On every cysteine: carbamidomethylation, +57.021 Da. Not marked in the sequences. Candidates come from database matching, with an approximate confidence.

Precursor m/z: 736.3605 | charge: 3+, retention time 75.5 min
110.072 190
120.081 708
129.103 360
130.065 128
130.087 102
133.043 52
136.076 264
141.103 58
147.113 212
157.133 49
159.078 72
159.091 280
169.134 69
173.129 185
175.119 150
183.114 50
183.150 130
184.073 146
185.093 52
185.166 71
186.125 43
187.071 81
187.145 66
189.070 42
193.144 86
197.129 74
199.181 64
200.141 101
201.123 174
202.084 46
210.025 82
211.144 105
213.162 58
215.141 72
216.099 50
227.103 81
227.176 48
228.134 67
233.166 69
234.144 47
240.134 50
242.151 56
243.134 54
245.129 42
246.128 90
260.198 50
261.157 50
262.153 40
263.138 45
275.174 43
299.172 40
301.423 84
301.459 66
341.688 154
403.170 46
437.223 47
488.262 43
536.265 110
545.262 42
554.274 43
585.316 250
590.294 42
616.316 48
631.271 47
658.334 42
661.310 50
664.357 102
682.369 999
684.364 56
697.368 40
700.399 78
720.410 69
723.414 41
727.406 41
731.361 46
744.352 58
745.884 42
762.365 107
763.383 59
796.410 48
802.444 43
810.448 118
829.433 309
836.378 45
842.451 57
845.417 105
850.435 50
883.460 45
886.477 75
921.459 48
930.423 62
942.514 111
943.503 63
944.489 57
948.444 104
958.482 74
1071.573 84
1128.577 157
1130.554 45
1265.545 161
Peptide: LPESYATWMGEIFPPGHFK [firm]
Mods: none; Formula: C106H147N23O27S; Precursor mass error: +1.8 ppm; Bond coverage: 12 of 18; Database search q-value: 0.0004; Measured neutral mass: 2206.060 Da; Order not fixed by the main ion series: L1-P2, E3-A6, G16-F18
Peak labels:
110.072: immonium H
120.081: immonium F
129.103: y1-H2O
130.087: y1-NH3
136.076: immonium Y
147.113: y1
159.078: internal-GE-CO
159.091: immonium W
183.150: a2
187.071: internal-GE
189.070: internal-MG
211.144: b2
215.141: internal-EI-CO
227.103: internal-PE
233.166: internal-IF-CO
243.134: internal-EI
245.129: internal-FP
261.157: internal-IF
341.688: y6^2
488.262: y4
536.265: internal-PPGHF
585.316: y5
661.310: b6
682.369: y6
744.352: b7-H2O
762.365: b7
829.433: y7
930.423: b8-H2O
942.514: y8
948.444: b8
1071.573: y9
1128.577: y10
1265.545: b11

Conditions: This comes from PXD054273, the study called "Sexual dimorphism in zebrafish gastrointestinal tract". The sample originates from Danio rerio. Label-free proteomics of the zebrafish gastrointestinal tract to identify proteins underlying sexual dimorphism in digestion, absorption and drug metabolism. Conditions of this sample: material: gastrointestinal tract. Protein digestion was performed with trypsin. Which instrument and fragmentation? Q Exactive HF and HCD.